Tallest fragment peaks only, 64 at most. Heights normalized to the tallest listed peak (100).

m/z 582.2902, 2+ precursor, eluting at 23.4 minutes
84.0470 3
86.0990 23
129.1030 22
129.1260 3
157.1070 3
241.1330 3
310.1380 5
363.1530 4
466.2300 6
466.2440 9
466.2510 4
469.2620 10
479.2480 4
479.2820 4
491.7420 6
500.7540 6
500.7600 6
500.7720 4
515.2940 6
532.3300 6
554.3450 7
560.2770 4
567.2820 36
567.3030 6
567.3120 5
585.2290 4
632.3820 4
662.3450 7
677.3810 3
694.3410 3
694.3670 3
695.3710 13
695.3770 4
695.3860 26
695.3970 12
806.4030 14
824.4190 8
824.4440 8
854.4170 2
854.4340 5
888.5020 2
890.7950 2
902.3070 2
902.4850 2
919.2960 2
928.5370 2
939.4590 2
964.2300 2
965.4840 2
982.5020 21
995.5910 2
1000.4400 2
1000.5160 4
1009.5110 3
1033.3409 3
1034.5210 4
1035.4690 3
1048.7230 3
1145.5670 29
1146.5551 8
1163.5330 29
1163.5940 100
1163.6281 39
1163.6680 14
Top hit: (-17.03)-QDLEKTRQY, probability 99%
PTMs: cyclisation to pyroglutamate on the N-terminus; Chemical formula: C50H78N14O18; Theoretical neutral mass: 1162.5619 Da; Precursor error: +3.4 ppm; Share of listed intensity explained: 30%; From protein: Sperm-associated antigen 5 (SPAG5, Q96R06); Position in protein: 862-870; Neutral mass: 1162.566 Da; Stretches of unproven order: Q1-D2
What each peak is:
84.0470 3 ?
86.0990 23 immonium L/I
129.1030 22 ?
129.1260 3 ?
157.1070 3 ?
241.1330 3 ?
310.1380 5 y2
363.1530 4 ?
466.2300 6 ?
466.2440 9 y3
466.2510 4 ?
469.2620 10 y7++
479.2480 4 ?
479.2820 4 ?
491.7420 6 b8++
500.7540 6 ?
500.7600 6 ?
500.7720 4 ?
515.2940 6 int(EKTR)
532.3300 6 ?
554.3450 7 ?
560.2770 4 ?
567.2820 36 y4
567.3030 6 ?
567.3120 5 ?
585.2290 4 ?
632.3820 4 ?
662.3450 7 ?
677.3810 3 y5-H2O
694.3410 3 ?
694.3670 3 ?
695.3710 13 ?
695.3770 4 ?
695.3860 26 y5
695.3970 12 ?
806.4030 14 y6-H2O
824.4190 8 y6
824.4440 8 ?
854.4170 2 ?
854.4340 5 b7
888.5020 2 ?
890.7950 2 ?
902.3070 2 ?
902.4850 2 ?
919.2960 2 ?
928.5370 2 ?
939.4590 2 ?
964.2300 2 ?
965.4840 2 b8-NH3
982.5020 21 b8
995.5910 2 ?
1000.4400 2 ?
1000.5160 4 ?
1009.5110 3 ?
1033.3409 3 ?
1034.5210 4 y8-H2O
1035.4690 3 ?
1048.7230 3 ?
1145.5670 29 ?
1146.5551 8 ?
1163.5330 29 ?
1163.5940 100 ?
1163.6281 39 ?
1163.6680 14 ?

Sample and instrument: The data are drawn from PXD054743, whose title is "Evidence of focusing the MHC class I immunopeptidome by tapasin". The sample material stems from Homo sapiens. Conditions of this sample: strain: LCL 721.220; material: B-lymphoblast cell line; genotype: HLA-B*44:02 with tapasin; extract: MHC class I immunoaffinity purified peptides, acid eluted; fraction: 5. Which protease was used? None; the peptides were measured undigested. Recorded on TripleTOF 5600.